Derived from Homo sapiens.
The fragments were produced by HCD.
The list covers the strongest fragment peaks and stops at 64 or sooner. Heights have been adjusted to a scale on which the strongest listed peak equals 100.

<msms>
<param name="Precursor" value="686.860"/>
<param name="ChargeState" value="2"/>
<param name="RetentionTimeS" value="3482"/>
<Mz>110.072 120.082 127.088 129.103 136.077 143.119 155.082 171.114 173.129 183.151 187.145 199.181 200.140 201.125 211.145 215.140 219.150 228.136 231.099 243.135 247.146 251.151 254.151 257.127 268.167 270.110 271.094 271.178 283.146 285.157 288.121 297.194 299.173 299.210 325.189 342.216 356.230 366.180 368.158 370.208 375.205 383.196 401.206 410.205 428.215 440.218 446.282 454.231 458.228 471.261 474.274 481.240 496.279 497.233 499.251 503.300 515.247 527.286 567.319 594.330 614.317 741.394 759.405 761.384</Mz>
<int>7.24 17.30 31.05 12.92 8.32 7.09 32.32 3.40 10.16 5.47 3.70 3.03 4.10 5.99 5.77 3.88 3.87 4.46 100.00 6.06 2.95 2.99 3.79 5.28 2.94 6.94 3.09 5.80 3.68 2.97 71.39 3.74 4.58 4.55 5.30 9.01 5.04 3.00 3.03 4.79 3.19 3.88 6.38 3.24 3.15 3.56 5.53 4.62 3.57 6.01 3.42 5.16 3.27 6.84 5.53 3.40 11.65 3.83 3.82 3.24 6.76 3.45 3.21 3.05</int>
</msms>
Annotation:
231.099  y2
288.121  y3
401.206  y4
458.228  y5
515.247  y6
614.317  y7
761.384  y8
257.127  b4
370.208  b5
499.251  b6
759.405  b8
270.110  y3-H2O
383.196  y4-H2O
440.218  y5-H2O
497.233  y6-H2O
481.240  b6-H2O
594.330  b7-H2O
741.394  b8-H2O
342.216  a5
471.261  a6
127.088  int(GP-CO)
143.119  int(GI-CO)
155.082  int(GP)
171.114  int(GI)
215.140  int(IE-CO)
219.150  int(FV-CO)
228.136  int(GGI)
243.135  int(IE)
247.146  int(FV)
268.167  int(IGP)
285.157  int(GGIG)
299.173  int(AGGI)
325.189  int(GIGP)
120.082  immonium F
ID: AAGGIELFVGGIGPD
Assignment confidence: 99%
Mods: none; Molecular formula: C62H97N15O20; Matched intensity: 74%; Bond coverage: 10 of 14; Protein's organism: Homo sapiens; Observed mass: 1371.705 Da; Order taken from the database: A1-G4, P14-D15